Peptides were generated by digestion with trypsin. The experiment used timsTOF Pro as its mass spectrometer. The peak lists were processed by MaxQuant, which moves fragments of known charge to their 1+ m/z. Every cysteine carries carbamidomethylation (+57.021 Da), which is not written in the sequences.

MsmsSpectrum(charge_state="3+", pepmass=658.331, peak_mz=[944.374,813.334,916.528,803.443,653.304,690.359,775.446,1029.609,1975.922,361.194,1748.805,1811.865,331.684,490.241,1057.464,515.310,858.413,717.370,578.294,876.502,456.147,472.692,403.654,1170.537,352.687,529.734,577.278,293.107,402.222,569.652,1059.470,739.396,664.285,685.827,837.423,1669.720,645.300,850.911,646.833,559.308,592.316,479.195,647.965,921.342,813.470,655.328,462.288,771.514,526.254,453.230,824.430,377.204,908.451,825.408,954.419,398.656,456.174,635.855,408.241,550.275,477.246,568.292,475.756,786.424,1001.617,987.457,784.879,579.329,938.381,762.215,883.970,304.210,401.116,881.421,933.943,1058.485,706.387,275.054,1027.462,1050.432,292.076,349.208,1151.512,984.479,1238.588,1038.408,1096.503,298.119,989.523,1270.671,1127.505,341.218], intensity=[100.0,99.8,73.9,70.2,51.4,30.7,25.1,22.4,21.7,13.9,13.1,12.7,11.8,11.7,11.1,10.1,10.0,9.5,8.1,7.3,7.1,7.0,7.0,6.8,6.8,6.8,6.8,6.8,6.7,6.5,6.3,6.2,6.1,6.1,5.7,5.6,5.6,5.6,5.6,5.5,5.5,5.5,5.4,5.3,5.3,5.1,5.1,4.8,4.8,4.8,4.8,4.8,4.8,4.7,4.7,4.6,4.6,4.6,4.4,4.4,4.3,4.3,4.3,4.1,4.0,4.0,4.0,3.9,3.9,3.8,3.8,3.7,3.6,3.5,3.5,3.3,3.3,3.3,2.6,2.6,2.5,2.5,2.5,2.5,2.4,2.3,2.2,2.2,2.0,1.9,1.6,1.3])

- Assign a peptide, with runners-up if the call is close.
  {"ILPHQDVLIMCYEWR": 0.99}

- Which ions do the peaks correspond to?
  int(MC) = 292.076 | b6²⁺ = 352.687 | y2 = 361.194 | y5-NH3²⁺ = 398.656 | b7²⁺ = 402.222 | y6²⁺ = 472.692 | int(YEW) = 479.195 | y3 = 490.241 | b9²⁺ = 515.310 | y4 = 653.304 | int(PHQDVL) = 690.359 | a7 = 775.446 | b7-NH3 = 786.424 | b7 = 803.443 | y5 = 813.334 | b8 = 916.528 | y6 = 944.374 | a9 = 1001.617 | b9 = 1029.609 | y7 = 1057.464 | y8 = 1170.537

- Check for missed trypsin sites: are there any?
  No site was missed.